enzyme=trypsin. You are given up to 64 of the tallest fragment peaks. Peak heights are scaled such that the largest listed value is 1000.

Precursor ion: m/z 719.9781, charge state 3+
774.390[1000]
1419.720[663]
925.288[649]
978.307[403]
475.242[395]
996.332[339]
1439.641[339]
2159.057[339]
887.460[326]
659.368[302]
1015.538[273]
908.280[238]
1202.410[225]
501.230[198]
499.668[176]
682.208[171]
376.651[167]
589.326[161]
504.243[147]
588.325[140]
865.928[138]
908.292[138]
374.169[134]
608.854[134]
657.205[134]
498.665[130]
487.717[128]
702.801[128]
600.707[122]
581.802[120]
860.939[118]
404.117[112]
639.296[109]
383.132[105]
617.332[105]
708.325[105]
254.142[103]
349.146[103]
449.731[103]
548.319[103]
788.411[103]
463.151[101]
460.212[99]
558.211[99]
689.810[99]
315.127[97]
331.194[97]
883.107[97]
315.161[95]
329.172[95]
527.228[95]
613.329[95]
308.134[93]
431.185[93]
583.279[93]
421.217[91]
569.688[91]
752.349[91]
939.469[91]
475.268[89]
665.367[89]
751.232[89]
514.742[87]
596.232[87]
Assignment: YC[Carbamidomethyl]ENDNEAFGAIDAIEAAGK
Certainty: 90%
Could also be: nothing close
Calculated mass: 2156.9321 Da
Cleavages seen: 9 of 19
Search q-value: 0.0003
Matched peaks: y8 at 774.390; b7 at 925.288; b8-H2O at 978.307; y5 at 475.242; b8 at 996.332; y9 at 887.460; y7 at 659.368; y11 at 1015.538; b7-NH3 at 908.280; b5 at 682.208; y6 at 588.325; y12^2 at 581.802; y13^2 at 617.332; int(NEA) at 315.127